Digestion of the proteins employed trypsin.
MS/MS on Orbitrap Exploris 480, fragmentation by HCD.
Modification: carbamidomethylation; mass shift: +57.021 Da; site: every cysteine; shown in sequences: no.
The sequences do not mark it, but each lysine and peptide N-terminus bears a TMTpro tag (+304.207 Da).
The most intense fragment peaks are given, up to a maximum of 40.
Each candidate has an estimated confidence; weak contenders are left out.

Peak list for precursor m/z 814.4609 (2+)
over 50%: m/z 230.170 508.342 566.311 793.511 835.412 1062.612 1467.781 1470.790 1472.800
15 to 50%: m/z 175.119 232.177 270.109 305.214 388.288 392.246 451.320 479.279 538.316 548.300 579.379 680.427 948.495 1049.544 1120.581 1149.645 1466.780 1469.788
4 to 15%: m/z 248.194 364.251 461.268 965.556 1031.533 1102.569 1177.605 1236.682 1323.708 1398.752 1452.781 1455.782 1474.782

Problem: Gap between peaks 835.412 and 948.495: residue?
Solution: The gap is 113.083, which matches leucine or isoleucine (L/I), residue mass 113.084.

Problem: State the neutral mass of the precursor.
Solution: 1626.907 Da, which is the difference m/z − 1.00728 multiplied by 2.

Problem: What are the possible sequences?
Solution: SSSPGDLTAGK [0.99]

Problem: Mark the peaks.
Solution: y1 451.32, y2 508.34, y3 579.38, y4 680.43, y5 793.51, y7 965.56, y8 1062.61, y9 1149.65, y10 1236.68, b1 392.25, b2 479.28, b3 566.31, b6 835.41, b7 948.50, b8 1049.54, b9 1120.58, b10 1177.61, b2-H2O 461.27, b3-H2O 548.30, b8-H2O 1031.53, b9-H2O 1102.57, a1 364.25, a3 538.32, int. PGD 270.11, whole tag 305.21

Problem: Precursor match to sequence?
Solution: The expected m/z is 814.4610, making the error -0.1 ppm.

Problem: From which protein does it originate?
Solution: Ras-related protein Rab-44 (Rab44, Q8CB87), residues 767 to 777.

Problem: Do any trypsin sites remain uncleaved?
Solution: It has none.

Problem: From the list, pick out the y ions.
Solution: y1, y2, y3, y4, y5, y7, y8, y9 and y10.